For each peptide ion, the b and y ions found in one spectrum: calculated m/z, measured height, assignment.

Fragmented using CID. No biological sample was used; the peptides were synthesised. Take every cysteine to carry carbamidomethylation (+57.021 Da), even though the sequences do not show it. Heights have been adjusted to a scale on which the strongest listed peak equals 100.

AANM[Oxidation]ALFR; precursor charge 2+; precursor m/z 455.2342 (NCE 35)
143.081 3 b(2)
175.119 11 y(1)
257.124 3 b(3)
322.187 41 y(2)
384.197 100 y(6)++
404.160 13 b(4)
419.716 15 y(7)++
435.271 19 y(3)
475.197 7 b(5)
506.309 28 y(4)
588.281 16 b(6)
653.344 12 y(5)
735.349 8 b(7)
767.387 24 y(6)

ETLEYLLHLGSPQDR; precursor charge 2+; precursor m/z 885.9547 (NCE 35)
344.182 1 b(3)
455.230 10 y(8)++
473.224 2 b(4)
511.773 2 y(9)++
515.257 26 y(4)
568.315 2 y(10)++
602.289 30 y(5)
636.288 4 b(5)
649.846 12 y(11)++
659.311 100 y(6)
714.367 6 y(12)++
741.385 2 b(13)++
749.372 12 b(6)
770.910 12 y(13)++
772.395 64 y(7)
821.433 9 y(14)++
862.456 11 b(7)
909.454 99 y(8)
999.515 38 b(8)
1022.538 55 y(9)
1112.599 55 b(9)
1135.622 29 y(10)
1169.620 22 b(10)
1256.652 15 b(11)
1298.685 16 y(11)
1427.728 2 y(12)
1481.763 2 b(13)
1596.790 20 b(14)

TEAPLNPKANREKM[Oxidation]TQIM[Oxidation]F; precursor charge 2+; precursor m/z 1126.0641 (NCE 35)
626.314 8 b(6)
813.411 15 y(13)++
913.465 23 b(16)++
970.007 77 b(17)++
975.500 38 y(16)++
1011.019 100 y(17)++
1036.542 8 b(10)
1043.525 38 b(18)++
1059.485 15 y(8)
1321.686 15 b(12)
1449.781 15 b(13)
1625.814 23 y(13)